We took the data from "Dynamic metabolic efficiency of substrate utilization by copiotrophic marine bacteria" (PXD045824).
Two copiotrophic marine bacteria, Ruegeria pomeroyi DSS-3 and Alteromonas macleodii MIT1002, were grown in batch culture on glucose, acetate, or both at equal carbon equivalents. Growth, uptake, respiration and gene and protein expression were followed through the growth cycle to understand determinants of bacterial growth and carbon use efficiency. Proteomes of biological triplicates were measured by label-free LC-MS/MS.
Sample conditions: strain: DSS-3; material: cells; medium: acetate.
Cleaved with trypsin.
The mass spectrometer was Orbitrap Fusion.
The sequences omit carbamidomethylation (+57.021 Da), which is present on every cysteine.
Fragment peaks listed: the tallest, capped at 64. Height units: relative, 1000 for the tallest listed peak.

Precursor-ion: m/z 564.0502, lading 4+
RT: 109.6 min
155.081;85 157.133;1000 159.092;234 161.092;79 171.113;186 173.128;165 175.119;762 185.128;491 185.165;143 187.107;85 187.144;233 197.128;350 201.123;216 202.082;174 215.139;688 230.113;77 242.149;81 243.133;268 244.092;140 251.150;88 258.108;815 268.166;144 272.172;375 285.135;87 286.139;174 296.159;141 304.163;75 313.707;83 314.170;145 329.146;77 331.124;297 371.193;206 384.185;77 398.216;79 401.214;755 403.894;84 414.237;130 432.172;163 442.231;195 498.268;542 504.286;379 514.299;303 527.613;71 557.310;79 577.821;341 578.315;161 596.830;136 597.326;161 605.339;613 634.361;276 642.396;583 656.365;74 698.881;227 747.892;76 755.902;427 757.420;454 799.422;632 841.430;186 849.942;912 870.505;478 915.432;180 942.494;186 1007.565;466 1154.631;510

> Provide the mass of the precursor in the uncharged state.
Multiplying (m/z − 1.00728) by 4 gives a neutral mass of 2252.172 Da.

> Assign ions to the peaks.
157.133 → int(LA-CO)
175.119 → y1
185.128 → int(LA)
187.144 → int(IT-CO)
197.128 → int(IT-H2O)
202.082 → int(SN)
215.139 → int(IT)
230.113 → a3
243.133 → int(EL)
244.092 → int(NE)
251.150 → int(HL)
258.108 → b3
285.135 → int(FH)
296.159 → int(AEL-H2O)
304.163 → y2
314.170 → int(AEL)
331.124 → int(SNE)
371.193 → b4
384.185 → y3-NH3
398.216 → int(IFH)
401.214 → y3
414.237 → a5
432.172 → int(TSNE)
442.231 → b5
504.286 → y8++
514.299 → y4
577.821 → y9++
634.361 → y10++
642.396 → y5
656.365 → b7
698.881 → y11++
755.902 → y12++
757.420 → y6
799.422 → y13++
841.430 → y14-NH3++
849.942 → y14++
870.505 → y7
1007.565 → y8
1154.631 → y9

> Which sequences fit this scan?
GAELAITSNEIFHLDKLPER (prob. 0.99)